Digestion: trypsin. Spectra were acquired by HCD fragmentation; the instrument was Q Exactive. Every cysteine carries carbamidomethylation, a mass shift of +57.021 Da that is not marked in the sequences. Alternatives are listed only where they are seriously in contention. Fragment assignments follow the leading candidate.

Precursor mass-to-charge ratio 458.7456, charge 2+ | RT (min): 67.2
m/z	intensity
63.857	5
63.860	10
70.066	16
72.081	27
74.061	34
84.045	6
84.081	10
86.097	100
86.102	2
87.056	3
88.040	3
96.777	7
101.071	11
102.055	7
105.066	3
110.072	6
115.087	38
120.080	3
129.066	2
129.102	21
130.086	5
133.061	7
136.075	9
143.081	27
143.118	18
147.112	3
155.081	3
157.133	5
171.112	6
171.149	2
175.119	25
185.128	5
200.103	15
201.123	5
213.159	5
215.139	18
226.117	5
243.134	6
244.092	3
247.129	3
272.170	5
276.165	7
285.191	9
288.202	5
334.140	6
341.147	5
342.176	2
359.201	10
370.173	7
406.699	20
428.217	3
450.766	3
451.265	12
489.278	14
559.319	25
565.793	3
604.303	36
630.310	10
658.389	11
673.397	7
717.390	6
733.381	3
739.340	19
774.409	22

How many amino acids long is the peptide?
The peptide is 9 residues long.

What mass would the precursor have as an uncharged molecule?
M = (m/z − 1.00728) × 2 = 915.477 Da.

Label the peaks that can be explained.
175.119	y1+ +R
276.165	y2+ +T
489.278	y4+ +NV
604.303	y5+ +D
717.390	y6+ +L
359.201	y6++
774.409	y7+ +G
143.081	b2+ +AA
200.103	b3+ +G
428.217	b5+ +LD
115.087	a2+
101.071	int AG-CO
129.066	int AG
143.118	int GL-CO
171.112	int GL
201.123	int VT
72.081	immonium V
74.061	immonium T
86.097	immonium L/I
87.056	immonium N
88.040	immonium D

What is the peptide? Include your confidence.
AAGLDNVTR
Reliability: 0.99
Other contenders: none in contention

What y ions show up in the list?
y1, y2, y4, y5, y6 and y7.

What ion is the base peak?
Ion immonium L/I is the peak at m/z 86.097: the immonium ion of leucine or isoleucine.

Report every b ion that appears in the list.
b2, b3 and b5.

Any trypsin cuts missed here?
Missed sites: 0.